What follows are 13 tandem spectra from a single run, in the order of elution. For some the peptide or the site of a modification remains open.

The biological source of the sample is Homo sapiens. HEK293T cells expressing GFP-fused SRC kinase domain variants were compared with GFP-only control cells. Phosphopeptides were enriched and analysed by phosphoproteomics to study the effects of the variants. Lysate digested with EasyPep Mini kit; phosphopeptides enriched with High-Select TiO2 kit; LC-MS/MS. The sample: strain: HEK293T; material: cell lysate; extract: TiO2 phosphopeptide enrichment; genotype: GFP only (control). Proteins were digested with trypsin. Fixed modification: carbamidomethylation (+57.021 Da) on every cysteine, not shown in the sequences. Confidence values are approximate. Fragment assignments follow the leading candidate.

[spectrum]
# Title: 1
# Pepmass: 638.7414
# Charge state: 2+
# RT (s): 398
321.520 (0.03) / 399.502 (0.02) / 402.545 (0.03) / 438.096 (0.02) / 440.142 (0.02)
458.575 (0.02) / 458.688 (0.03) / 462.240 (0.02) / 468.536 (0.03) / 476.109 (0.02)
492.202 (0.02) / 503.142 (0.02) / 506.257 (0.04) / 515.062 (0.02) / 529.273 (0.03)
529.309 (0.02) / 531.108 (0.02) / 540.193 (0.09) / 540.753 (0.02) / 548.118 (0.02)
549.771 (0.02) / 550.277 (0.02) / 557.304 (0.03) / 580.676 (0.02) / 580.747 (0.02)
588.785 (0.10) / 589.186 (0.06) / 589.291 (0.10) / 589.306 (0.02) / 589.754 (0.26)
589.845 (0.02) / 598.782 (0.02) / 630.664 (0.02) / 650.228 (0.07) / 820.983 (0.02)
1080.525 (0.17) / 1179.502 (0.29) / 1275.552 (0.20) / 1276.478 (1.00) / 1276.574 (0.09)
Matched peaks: 529.273 y5; 650.228 b6-H3PO4; 589.754 precursor-H3PO4++; 1276.478 precursor
Sequences that fit:
1. RS[+79.9663]AEGS[+79.9663]PGAER | 60%

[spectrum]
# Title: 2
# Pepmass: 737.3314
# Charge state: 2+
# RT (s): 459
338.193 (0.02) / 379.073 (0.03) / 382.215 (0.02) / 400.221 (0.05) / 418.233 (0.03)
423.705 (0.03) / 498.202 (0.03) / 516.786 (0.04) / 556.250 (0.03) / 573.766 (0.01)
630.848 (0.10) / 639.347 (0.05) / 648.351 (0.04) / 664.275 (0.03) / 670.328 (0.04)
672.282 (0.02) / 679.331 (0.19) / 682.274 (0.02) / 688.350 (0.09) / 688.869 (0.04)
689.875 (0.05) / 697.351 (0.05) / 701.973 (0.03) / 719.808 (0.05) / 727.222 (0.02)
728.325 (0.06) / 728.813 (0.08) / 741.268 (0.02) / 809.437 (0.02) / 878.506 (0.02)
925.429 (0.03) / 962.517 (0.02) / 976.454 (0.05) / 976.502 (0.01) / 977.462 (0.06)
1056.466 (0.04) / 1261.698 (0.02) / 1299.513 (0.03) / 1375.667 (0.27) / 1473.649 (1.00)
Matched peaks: 976.454 y8; 498.202 b4; 682.274 b6 +PS; 1299.513 b11; 573.766 y10-H3PO4++; 400.221 b4-H3PO4; 664.275 b6-H2O; 688.350 precursor-H3PO4++; 728.325 precursor-H2O++; 728.813 precursor-NH3++; 1473.649 precursor
Sequences that fit:
1. KTST[+79.9663]PSPQPS[+79.9663]KR | 35%
2. KTS[+79.9663]TPSPQPS[+79.9663]KR | 25%
3. KTST[+79.9663]PS[+79.9663]PQPSKR | 15%
4. KTS[+79.9663]TPS[+79.9663]PQPSKR | 10%
Taxon: Homo sapiens

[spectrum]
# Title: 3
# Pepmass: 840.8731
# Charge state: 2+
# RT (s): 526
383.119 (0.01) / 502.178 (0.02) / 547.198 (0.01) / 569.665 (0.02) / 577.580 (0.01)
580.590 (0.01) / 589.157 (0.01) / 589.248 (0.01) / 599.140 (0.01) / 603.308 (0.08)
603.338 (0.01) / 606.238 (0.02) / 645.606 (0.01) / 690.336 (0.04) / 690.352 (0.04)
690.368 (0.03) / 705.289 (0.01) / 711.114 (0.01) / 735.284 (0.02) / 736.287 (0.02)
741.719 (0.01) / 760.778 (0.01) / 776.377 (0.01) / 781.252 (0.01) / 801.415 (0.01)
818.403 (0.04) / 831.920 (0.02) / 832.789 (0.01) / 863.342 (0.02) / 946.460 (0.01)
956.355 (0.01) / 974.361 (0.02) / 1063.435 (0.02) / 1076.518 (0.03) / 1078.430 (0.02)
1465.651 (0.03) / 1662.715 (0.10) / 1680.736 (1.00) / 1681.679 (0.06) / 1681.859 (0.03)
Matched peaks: 603.308 y7; 690.336 y8 +S; 818.403 y9 +Q; 946.460 y10 +Q; 1465.651 y15; 606.238 b6; 735.284 b7 +E; 863.342 b8 +Q; 1078.430 b10 +QS; 974.361 b9-NH3; 1680.736 precursor
Sequences that fit:
1. SQSSDTEQQSPTSGGGK | 90%
Matched intensity: 68%
Taxon: Homo sapiens

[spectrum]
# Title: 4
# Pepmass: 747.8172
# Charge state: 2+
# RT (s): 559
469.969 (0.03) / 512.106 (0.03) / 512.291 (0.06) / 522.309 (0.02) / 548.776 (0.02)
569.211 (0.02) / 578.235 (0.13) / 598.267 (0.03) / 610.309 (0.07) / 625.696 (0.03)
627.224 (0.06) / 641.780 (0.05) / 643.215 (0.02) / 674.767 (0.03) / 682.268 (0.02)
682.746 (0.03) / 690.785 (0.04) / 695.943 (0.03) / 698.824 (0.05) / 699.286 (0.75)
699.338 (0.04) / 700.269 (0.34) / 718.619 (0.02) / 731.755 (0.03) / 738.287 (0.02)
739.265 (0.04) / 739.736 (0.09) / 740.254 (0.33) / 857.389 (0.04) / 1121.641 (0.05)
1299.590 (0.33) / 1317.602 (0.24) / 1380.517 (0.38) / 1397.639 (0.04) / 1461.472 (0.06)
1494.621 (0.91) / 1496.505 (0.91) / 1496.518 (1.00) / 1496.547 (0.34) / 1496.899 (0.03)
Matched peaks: 682.268 y6; 674.767 b13++; 548.776 y11-H3PO4++; 698.824 precursor-H3PO4++; 1494.621 precursor
Sequences that fit:
1. GNEPGSDRS[+79.9663]PSPSK | 30%
2. GNEPGSDRSPS[+79.9663]PSK | 15%
3. GNEPGSDRSPSPS[+79.9663]K | 5%
4. GNEPGS[+79.9663]DRSPSPSK | 5%

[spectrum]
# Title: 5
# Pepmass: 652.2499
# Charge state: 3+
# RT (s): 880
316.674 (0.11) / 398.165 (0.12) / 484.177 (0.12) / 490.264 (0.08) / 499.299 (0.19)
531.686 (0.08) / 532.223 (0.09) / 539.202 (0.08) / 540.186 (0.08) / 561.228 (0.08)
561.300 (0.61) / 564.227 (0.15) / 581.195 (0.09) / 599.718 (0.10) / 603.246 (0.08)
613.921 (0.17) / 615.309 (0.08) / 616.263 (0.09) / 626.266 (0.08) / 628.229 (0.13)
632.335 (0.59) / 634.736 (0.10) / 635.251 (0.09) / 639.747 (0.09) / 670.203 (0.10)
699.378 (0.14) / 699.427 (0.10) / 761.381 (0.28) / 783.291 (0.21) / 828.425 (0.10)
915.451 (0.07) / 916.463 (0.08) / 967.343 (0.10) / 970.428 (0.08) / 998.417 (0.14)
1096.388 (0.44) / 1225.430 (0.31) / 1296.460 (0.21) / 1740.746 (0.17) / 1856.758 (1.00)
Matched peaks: 490.264 y4; 561.300 y5 +A; 632.335 y6 +A; 316.674 y6++; 761.381 y7 +E; 670.203 b6; 783.291 b7 +I; 615.309 y6-NH3; 967.343 b9-H3PO4; 484.177 b9-H3PO4++; 1096.388 b10-H3PO4; 1225.430 b11-H3PO4; 1296.460 b12-H3PO4
Sequences that fit:
1. S[+79.9663]KGDSDIS[+79.9663]DEEAAQQSK | 75%
2. SKGDS[+79.9663]DIS[+79.9663]DEEAAQQSK | 15%
Taxon: Homo sapiens

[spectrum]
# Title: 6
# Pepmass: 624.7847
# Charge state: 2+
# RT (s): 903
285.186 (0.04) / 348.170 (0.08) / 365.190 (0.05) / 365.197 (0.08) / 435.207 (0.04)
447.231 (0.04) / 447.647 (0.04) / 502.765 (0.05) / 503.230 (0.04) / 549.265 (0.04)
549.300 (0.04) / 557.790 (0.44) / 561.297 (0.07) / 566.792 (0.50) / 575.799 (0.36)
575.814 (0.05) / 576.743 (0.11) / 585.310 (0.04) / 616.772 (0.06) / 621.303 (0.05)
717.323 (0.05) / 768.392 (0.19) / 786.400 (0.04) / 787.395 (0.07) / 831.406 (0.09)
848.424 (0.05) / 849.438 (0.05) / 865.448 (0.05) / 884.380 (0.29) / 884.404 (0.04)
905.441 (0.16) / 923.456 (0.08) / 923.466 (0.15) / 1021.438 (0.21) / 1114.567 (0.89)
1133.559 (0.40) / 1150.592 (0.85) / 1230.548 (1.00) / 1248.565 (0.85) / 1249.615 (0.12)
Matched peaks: 884.380 y8; 1021.438 y9 +H; 365.190 b3 +QVH; 848.424 b8; 786.400 y8-H3PO4; 923.456 y9-H3PO4; 348.170 b3-NH3; 717.323 b7-H2O; 831.406 b8-NH3; 575.799 precursor-H3PO4++; 1248.565 precursor
Sequences that fit:
1. QVHPDTGISS[+79.9663]K | 55%
2. QVHPDTGIS[+79.9663]SK | 30%

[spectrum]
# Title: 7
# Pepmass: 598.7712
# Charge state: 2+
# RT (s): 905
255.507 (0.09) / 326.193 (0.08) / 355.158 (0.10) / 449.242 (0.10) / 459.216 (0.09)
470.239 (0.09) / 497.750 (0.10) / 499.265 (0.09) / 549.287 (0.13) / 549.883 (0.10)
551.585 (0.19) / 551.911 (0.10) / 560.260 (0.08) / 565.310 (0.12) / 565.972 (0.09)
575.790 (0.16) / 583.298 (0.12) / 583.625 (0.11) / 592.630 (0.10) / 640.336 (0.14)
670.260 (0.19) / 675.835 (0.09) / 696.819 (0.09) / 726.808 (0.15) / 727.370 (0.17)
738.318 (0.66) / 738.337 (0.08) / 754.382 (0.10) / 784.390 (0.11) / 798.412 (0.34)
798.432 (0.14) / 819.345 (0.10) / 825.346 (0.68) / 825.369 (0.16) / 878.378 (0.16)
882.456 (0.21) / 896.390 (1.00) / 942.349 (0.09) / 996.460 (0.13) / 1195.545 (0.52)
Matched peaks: 738.318 y6; 825.346 y7 +S; 896.390 y8 +A; 459.216 b5; 640.336 y6-H3PO4; 727.370 y7-H3PO4; 798.412 y8-H3PO4; 878.378 y8-H2O; 449.242 y9-H3PO4++; 355.158 b4-NH3
Sequences that fit:
1. NSVASPTS[+79.9663]PTR | 70%
2. NSVASPTSPT[+79.9663]R | 10%
3. NSVASPT[+79.9663]SPTR | 5%
Taxon: Homo sapiens

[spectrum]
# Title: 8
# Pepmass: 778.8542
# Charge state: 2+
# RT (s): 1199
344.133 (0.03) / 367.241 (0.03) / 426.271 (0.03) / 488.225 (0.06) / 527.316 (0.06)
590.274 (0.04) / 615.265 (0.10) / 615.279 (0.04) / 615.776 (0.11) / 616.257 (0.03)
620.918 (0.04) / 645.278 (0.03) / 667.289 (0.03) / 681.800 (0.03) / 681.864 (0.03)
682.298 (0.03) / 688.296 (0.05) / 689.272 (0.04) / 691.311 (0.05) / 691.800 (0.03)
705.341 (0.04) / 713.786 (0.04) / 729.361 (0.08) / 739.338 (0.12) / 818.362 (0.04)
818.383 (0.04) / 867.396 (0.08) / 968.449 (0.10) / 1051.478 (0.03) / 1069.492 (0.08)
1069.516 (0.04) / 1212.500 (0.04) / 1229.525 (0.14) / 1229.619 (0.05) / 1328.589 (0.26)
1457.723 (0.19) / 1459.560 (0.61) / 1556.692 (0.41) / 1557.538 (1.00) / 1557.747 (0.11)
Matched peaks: 739.338 y6; 867.396 y7 +Q; 968.449 y8 +T; 1069.492 y9 +T; 1229.525 y10 +C; 615.265 y10++; 1328.589 y11 +V; 426.271 y4-H2O; 527.316 y5-H3PO4; 1051.478 y9-H2O; 1212.500 y10-NH3; 1556.692 precursor
Sequences that fit:
1. EVVCTTQNT[+79.9663]PTVK | 75%
2. EVVCTTQNTPT[+79.9663]VK | 25%
Taxon: Homo sapiens

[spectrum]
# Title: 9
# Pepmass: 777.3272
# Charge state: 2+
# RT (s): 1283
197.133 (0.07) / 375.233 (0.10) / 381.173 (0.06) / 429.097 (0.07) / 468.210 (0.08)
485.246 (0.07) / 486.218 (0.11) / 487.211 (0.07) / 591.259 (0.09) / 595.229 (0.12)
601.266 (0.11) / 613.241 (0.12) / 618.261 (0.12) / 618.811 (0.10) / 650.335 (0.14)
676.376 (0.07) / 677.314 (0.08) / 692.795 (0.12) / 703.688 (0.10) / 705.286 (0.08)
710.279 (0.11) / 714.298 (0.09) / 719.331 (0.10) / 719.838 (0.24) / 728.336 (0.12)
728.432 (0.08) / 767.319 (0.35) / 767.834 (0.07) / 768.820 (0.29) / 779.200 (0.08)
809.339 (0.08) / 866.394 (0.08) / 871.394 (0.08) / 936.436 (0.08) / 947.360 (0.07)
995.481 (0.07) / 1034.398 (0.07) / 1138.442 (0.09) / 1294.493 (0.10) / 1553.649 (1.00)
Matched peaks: 375.233 y3 +ISR; 1138.442 y10; 613.241 y11++ +S; 677.314 b7; 866.394 y8-H3PO4; 947.360 y8-NH3; 1034.398 y9-NH3; 1294.493 y12-H2O; 486.218 b5-NH3; 728.336 precursor-H3PO4++; 768.820 precursor-NH3++; 1553.649 precursor
Sequences that fit:
1. QLSSSSSYS[+79.9663]GDISR | 40%
2. QLSSSSS[+79.9663]YSGDISR | 30%
3. QLSSSSSY[+79.9663]SGDISR | 15%
Taxon: Homo sapiens

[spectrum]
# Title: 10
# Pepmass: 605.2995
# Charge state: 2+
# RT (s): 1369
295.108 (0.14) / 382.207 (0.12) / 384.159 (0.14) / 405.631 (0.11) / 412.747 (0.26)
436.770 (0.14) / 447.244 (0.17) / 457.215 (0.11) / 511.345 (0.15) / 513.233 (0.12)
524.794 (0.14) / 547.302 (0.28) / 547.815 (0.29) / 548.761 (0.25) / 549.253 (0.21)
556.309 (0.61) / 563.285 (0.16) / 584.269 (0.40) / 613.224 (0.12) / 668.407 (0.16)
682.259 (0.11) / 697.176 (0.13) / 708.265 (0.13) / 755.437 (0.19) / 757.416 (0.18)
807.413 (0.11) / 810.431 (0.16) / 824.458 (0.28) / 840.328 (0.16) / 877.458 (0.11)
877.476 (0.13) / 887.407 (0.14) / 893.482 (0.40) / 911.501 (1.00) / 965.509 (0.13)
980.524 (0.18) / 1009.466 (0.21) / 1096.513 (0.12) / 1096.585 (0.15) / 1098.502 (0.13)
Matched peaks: 668.407 y6; 755.437 y7 +S; 1009.466 y9 +SS[+79.9663]; 1096.513 y10 +S; 548.761 y10++; 824.458 y8-H3PO4; 911.501 y9-H3PO4; 965.509 b10-H3PO4; 556.309 precursor-H3PO4++
Sequences that fit:
1. LSSS[+79.9663]SSALLHK | 80%
2. LSS[+79.9663]SSSALLHK | 10%
3. LSSSS[+79.9663]SALLHK | 5%
Taxon: Homo sapiens

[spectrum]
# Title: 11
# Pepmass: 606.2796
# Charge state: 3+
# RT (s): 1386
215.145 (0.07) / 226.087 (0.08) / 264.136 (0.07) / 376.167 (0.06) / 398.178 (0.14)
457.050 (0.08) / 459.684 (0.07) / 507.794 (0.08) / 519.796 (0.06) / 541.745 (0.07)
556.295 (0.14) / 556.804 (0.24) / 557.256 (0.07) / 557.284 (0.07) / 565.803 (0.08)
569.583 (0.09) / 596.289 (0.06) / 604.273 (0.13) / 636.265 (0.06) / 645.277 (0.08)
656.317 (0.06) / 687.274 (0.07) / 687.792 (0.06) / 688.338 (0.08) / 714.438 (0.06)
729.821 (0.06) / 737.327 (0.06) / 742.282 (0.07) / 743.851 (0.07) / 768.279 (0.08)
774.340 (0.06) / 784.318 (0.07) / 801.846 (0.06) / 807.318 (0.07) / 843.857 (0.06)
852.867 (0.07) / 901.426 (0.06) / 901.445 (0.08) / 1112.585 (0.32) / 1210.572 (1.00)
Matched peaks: 687.274 y5; 687.792 y11++; 737.327 y12++ +V; 801.846 y13++ +E; 901.445 y8-H3PO4; 688.338 y12-H3PO4++; 843.857 y14-NH3++; 557.256 b10-NH3++; 1210.572 b11-NH3; 376.167 SCK internal
Sequences that fit:
1. ITEVSCKSPQPES[+79.9663]FK | 80%
2. ITEVSCKS[+79.9663]PQPESFK | 10%
Taxon: Homo sapiens

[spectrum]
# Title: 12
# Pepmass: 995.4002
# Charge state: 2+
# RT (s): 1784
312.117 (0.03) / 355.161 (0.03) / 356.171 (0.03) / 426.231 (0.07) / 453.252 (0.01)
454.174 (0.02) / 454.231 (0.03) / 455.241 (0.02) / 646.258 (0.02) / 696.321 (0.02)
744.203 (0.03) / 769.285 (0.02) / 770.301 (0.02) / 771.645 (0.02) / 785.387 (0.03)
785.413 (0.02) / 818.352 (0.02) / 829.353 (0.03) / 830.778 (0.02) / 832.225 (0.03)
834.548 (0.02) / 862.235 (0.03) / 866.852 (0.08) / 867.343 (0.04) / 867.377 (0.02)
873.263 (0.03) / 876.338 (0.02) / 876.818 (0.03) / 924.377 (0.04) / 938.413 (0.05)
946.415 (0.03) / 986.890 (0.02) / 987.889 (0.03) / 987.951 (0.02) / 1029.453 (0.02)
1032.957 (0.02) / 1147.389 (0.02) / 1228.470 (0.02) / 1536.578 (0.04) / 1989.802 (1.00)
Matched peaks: 1536.578 y13; 866.852 y15++ +PV; 924.377 y16++ +D; 355.161 b4; 454.231 b5 +V; 785.387 b8 +PSF; 1029.453 b10 +DE; 769.285 y6-H2O; 946.415 precursor-H3PO4++; 986.890 precursor-NH3++; 1989.802 precursor
Sequences that fit:
1. AADPVPSFDESSQDTS[+79.9663]EK | 30%
2. AADPVPSFDESS[+79.9663]QDTSEK | 20%
3. AADPVPSFDES[+79.9663]SQDTSEK | 20%
4. AADPVPSFDESSQDT[+79.9663]SEK | 15%
Taxon: Homo sapiens

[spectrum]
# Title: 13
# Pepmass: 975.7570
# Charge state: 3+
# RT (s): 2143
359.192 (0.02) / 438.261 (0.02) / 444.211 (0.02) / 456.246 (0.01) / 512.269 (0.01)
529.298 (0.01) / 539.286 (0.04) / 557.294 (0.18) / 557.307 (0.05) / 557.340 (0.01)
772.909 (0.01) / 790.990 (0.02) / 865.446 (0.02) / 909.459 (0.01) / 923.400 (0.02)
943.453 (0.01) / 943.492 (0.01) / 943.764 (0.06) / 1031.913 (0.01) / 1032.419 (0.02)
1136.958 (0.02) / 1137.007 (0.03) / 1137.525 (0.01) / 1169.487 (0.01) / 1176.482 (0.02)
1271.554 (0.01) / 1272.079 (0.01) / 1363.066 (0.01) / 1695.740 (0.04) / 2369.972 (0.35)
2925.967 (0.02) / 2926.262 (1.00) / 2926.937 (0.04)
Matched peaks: 2369.972 b19; 1176.482 b19-H2O++
Sequences that fit:
1. NVDLNS[+79.9663]ITKQTLYTMEDS[+79.9663]RDEHR | 10%
2. NVDLNSITKQT[+79.9663]LYTMEDS[+79.9663]RDEHR | 5%
3. NVDLNSITKQTLYT[+79.9663]MEDS[+79.9663]RDEHR | 5%